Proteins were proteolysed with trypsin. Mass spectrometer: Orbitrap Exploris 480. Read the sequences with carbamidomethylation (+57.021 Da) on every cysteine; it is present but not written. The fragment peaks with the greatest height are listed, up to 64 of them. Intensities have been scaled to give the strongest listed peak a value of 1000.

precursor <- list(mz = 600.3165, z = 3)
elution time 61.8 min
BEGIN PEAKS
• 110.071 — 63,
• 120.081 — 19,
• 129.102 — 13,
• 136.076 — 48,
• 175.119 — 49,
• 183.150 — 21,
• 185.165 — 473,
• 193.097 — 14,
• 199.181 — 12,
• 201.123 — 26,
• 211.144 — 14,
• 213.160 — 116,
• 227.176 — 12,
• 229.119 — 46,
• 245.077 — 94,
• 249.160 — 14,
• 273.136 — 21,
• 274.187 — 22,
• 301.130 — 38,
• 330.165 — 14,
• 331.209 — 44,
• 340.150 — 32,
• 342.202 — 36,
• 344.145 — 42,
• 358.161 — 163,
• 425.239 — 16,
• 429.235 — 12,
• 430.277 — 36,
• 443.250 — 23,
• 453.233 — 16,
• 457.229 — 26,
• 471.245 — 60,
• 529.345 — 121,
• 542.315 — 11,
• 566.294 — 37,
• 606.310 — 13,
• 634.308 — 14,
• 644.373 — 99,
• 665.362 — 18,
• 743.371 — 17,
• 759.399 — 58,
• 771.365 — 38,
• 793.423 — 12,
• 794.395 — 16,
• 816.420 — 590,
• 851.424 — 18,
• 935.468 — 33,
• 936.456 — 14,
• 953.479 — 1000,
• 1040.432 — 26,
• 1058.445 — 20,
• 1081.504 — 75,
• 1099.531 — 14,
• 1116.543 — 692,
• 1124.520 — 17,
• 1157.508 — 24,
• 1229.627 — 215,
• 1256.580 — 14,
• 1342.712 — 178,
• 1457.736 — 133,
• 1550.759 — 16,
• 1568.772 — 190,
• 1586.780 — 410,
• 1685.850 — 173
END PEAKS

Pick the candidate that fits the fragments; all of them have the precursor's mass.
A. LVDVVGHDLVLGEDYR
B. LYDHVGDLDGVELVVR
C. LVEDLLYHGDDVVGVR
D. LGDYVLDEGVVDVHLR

C; LVEDLLYHGDDVVGVR. Matched b and y ions by option: 5 for A, 4 for B, 18 for C and 2 for D.

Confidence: 0.99
Fragment assignments: 175.119 = y1; 274.187 = y2; 331.209 = y3; 430.277 = y4; 529.345 = y5; 644.373 = y6; 759.399 = y7; 816.420 = y8; 953.479 = y9; 1116.543 = y10; 1229.627 = y11; 1342.712 = y12; 1457.736 = y13; 1586.780 = y14; 1685.850 = y15; 213.160 = b2; 342.202 = b3; 457.229 = b4; 935.468 = y9-H2O; 936.456 = y9-NH3; 606.310 = y11-H2O^2; 1568.772 = y14-H2O; 185.165 = a2; 429.235 = a4; 199.181 = internal LL-CO; 201.123 = internal VE-CO; 227.176 = internal LL; 229.119 = internal VE; 245.077 = internal ED; 273.136 = internal YH-CO; 301.130 = internal YH; 340.150 = internal EDL-H2O; 344.145 = internal VED; 358.161 = internal EDL; 471.245 = internal EDLL; 110.071 = Imm-H; 136.076 = Imm-Y